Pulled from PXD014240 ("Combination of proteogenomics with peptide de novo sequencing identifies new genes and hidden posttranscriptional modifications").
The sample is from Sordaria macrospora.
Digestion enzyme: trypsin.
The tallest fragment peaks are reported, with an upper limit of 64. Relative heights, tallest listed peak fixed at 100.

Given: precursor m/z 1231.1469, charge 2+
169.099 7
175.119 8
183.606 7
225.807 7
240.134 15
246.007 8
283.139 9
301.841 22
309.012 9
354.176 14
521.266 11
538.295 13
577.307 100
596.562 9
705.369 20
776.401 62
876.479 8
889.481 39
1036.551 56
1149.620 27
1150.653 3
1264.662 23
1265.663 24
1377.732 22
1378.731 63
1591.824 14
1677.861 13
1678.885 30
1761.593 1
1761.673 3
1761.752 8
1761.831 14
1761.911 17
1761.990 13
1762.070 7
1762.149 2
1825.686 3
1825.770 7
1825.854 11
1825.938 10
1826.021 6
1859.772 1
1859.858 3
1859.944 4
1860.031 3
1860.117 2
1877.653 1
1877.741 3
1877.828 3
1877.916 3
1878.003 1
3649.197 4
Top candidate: IANPAAVM[Oxidation]SNVLDIFLAQPFGTR, 0.90
PTMs: oxidation on M8
Molecular formula: C111H177N29O32S
Precursor mass error: -1.7 ppm
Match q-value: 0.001
Protein's organism: Sordaria macrospora
Order not fixed by the main ion series: I1-A6, V7-M8, S9-V11, P19-T22
Peak identities: 175.119 -> y1, 577.307 -> y5, 705.369 -> y6, 776.401 -> y7, 889.481 -> y8, 1036.551 -> y9, 1149.620 -> y10, 1264.662 -> y11, 1377.732 -> y12, 1677.861 -> y15, 538.295 -> b6, 521.266 -> b6-NH3, 240.134 -> int PAA, 283.139 -> int ANP, 354.176 -> int ANPA, 1265.663 -> y11 isotope